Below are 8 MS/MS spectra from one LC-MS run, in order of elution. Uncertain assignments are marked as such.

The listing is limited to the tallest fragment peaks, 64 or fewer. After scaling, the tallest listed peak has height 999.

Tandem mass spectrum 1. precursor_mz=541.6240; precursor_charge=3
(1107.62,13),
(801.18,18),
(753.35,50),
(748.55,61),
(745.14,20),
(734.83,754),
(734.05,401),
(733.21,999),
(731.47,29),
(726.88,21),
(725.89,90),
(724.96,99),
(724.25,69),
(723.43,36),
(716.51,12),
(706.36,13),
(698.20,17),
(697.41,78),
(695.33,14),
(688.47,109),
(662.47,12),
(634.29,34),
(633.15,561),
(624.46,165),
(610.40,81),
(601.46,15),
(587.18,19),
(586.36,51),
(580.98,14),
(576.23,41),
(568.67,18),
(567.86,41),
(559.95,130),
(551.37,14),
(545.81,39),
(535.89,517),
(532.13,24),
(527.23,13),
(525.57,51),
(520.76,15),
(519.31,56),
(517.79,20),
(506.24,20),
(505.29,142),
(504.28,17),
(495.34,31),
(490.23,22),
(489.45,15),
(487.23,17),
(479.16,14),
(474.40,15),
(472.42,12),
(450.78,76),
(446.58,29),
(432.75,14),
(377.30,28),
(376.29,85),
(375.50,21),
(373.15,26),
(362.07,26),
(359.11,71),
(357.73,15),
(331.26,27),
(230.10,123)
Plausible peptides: no confident match
Observed mass: 1621.850 Da

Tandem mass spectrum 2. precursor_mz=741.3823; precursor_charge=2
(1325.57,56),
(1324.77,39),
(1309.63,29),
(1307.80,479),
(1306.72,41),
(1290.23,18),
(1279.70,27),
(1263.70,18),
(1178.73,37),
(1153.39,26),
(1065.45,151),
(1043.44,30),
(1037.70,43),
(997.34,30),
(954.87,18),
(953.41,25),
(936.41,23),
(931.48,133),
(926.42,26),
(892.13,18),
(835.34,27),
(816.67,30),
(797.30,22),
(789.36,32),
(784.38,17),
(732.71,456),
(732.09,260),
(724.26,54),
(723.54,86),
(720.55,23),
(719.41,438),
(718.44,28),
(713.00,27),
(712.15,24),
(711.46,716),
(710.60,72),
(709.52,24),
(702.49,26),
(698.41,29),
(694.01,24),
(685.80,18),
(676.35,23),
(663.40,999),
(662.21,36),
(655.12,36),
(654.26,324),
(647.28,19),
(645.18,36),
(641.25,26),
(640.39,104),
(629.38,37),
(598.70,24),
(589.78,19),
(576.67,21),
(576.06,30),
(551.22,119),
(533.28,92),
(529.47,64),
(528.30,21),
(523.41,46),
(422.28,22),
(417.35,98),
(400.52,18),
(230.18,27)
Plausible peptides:
- (tmt)-VAEFHTELER and a sodium ion in place of a proton (+21.982 Da), position not fixed by the fragments, probability 0.90
Observed mass: 1480.750 Da
Assignments: y(3) 417.35; a(3) 523.41; y(4)-H2O 528.30; b(3) 551.22; y(5)-H2O 629.38; b(9)++ 654.26; b(4) 698.41; p-H2O++ 732.71; b(5) 835.34; y(7) 931.48; b(6) 936.41; b(7) or y(8)-NH3 1065.45; b(8) 1178.73; a(9) 1279.70; b(9) 1307.80

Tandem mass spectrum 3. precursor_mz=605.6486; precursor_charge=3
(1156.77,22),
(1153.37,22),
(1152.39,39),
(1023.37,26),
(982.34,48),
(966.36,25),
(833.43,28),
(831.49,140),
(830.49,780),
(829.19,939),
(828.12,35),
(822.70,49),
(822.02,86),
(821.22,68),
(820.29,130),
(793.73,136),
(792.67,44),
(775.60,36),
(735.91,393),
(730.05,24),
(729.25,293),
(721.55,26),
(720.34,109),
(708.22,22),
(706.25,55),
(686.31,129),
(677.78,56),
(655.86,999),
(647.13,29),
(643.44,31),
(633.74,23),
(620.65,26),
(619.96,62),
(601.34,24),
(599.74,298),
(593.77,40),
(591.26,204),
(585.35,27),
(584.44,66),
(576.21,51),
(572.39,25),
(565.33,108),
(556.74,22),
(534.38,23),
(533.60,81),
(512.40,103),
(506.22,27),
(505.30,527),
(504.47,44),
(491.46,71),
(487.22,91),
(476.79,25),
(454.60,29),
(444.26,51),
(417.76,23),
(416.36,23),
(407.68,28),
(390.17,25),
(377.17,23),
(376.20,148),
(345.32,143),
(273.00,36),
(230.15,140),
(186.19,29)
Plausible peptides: not identified
Observed mass: 1813.924 Da

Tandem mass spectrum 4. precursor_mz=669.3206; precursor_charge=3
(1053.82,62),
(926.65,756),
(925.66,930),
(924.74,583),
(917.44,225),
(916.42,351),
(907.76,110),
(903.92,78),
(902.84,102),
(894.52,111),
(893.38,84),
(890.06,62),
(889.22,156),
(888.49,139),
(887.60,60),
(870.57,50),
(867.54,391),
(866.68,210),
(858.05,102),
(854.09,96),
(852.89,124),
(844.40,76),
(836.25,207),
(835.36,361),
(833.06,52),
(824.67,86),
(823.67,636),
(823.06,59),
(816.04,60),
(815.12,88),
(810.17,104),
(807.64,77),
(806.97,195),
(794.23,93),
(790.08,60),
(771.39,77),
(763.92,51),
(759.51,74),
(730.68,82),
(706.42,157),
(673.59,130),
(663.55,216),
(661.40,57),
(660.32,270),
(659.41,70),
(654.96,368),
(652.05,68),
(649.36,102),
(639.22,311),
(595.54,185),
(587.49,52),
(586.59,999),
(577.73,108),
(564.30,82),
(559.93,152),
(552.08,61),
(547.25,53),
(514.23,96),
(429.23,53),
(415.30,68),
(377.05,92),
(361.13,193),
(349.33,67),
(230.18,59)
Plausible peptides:
- (tmt)-FSNQETC(cam)VEIGESVR with a sodium ion in place of a proton (+21.982 Da); the site is not settled, probability 0.90
Observed mass: 2004.940 Da
Assignments: a(1) 349.33; y(3) 361.13; b(1) 377.05; y(5) 547.25; y(10)++ 586.59; y(6) 660.32; y(6) M+1 661.40; p-H2O+++ 663.55; b(4) 706.42; b(10)++ 730.68; b(12)++ 823.67; b(5) 835.36; b(5) M+1 836.25; b(13)-H2O++ 858.05; y(8)-NH3 893.38; b(14)++ 916.42

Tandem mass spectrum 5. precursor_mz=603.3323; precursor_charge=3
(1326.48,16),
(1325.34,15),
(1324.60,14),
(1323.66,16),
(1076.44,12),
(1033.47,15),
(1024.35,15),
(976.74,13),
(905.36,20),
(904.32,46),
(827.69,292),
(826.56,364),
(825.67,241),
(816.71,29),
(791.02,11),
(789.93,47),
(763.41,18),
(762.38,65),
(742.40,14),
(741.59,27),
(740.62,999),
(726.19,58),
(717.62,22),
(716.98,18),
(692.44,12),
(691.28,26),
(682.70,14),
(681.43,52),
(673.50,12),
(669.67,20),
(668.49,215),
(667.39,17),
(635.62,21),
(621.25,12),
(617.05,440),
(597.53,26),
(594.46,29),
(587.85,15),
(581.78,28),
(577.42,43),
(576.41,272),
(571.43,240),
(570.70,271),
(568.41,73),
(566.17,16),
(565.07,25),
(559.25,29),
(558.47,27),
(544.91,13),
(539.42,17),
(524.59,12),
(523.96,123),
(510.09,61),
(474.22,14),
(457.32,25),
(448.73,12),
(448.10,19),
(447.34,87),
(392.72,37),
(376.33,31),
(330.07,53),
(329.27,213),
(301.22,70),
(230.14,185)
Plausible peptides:
- (tmt)-VPLEVQEADEAK(tmt) plus a sodium ion in place of a proton (+21.982 Da), site not determined, probability 0.90
Observed mass: 1806.975 Da
Assignments: a(1) 301.22; b(1) 329.27; y(1) 376.33; y(2) 447.34; y(6)++ 457.32; b(7)++ 523.96; b(3) 539.42; y(3)-H2O 558.47; y(8)++ 570.70; y(3) 576.41; y(3) M+1 577.42; p-H2O+++ 597.53; b(9)++ 617.05; y(9)++ 635.62; b(4) 668.49; b(4) M+1 669.67; b(10)++ 681.43; y(4) 691.28; y(4) M+1 692.44; y(11)++ 740.62; y(5) 762.38; y(5) M+1 763.41

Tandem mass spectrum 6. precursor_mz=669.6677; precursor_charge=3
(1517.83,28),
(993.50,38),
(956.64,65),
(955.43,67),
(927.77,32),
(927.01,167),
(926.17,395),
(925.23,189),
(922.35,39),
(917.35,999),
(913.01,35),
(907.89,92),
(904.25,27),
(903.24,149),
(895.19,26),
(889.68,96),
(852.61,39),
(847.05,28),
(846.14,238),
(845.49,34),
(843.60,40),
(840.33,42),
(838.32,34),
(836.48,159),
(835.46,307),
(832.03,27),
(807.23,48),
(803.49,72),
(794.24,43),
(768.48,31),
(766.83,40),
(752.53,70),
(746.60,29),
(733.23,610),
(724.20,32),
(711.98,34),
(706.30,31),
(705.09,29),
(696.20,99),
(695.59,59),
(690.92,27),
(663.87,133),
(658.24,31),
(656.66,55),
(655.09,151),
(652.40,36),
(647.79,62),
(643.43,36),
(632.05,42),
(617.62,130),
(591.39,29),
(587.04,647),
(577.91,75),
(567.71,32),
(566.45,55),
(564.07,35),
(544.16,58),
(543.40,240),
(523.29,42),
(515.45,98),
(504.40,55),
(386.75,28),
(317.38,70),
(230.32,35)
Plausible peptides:
- (tmt)-SPEYESLGFELTVER + a sodium ion in place of a proton (+21.982 Da) (site open), probability 0.90
Observed mass: 2005.981 Da
Assignments: b(1) 317.38; y(4) 504.40; a(3) 515.45; b(3) or y(9)++ 543.40; y(10)++ 587.04; y(5) 617.62; p-H2O+++ 663.87; b(10)++ 696.20; b(4) 706.30; y(12)++ 733.23; b(11)++ 752.53; y(6) 768.48; b(5) 835.46; b(5) M+1 836.48; b(13)-H2O++ 843.60; y(14)++ 846.14; b(13)++ 852.61; b(14)-H2O++ 907.89; b(14)++ 917.35

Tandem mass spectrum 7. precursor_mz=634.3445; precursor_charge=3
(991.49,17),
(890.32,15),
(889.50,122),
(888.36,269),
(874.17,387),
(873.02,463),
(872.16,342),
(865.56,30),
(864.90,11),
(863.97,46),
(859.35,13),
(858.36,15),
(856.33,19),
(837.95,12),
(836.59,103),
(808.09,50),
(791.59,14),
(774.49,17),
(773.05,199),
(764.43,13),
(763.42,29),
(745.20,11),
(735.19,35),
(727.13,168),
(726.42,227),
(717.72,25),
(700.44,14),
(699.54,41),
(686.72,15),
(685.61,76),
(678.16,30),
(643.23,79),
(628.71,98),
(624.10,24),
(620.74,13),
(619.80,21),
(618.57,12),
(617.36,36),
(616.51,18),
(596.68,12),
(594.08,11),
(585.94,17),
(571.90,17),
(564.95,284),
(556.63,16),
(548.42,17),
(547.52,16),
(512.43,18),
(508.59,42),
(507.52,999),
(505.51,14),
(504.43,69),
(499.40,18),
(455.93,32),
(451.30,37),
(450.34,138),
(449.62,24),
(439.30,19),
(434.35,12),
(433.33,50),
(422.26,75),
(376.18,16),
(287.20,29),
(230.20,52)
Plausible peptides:
- (tmt)-GYPPEDIFNLAGK(tmt) plus a sodium ion in place of a proton (+21.982 Da), site not determined, probability 0.90
Protein's organism: Mus musculus
Observed mass: 1900.012 Da
Assignments: b(1) 287.20; a(2) 422.26; y(2) 433.33; y(2) M+1 434.35; b(2) 450.34; b(2) M+1 451.30; b(6)++ 455.93; y(3) 504.43; y(3) M+1 505.51; y(8)++ 564.95; y(4) 617.36; p-H2O+++ 628.71; y(10)++ 678.16; b(10)++ 699.54; y(11)++ 726.42; b(11)++ 735.19; b(12)++ 763.42; y(12)++ 808.09

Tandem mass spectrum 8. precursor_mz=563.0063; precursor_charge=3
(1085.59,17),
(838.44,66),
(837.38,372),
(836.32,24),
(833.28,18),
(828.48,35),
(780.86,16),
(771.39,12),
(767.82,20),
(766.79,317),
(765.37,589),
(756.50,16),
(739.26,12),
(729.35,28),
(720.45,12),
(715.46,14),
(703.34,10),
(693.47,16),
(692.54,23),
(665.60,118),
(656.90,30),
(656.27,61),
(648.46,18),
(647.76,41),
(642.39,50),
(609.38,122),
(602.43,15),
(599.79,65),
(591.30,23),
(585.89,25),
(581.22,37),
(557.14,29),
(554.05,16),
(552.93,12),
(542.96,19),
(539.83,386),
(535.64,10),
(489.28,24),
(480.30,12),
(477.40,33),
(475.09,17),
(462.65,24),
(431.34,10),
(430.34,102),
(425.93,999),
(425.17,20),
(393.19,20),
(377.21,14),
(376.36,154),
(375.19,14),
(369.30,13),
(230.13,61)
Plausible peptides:
- (tmt)-YSEIDIILLK(tmt) with a sodium ion in place of a proton (+21.982 Da) (unlocalised), probability 0.90
Observed mass: 1685.997 Da
Assignments: y(1) 376.36; y(1) M+1 377.21; b(1) 393.19; b(5)++ 430.34; y(2) 489.28; y(7)++ 539.83; p-H2O+++ 557.14; a(3) 581.22; b(8)++ 599.79; b(3) 609.38; b(9)++ 656.27; y(5) 828.48

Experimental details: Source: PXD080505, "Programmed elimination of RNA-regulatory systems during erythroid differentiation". Species in the dataset: Homo sapiens and Mus musculus. Sample conditions: material: sorted blood reticulocytes; method: TMT multiplexed, SPS-MS3 with FAIMS; fraction: BPRP fraction 10. Proteins were digested with trypsin. Frag. method: CID. Fragments were measured at unit resolution, so match them within 0.5 m/z.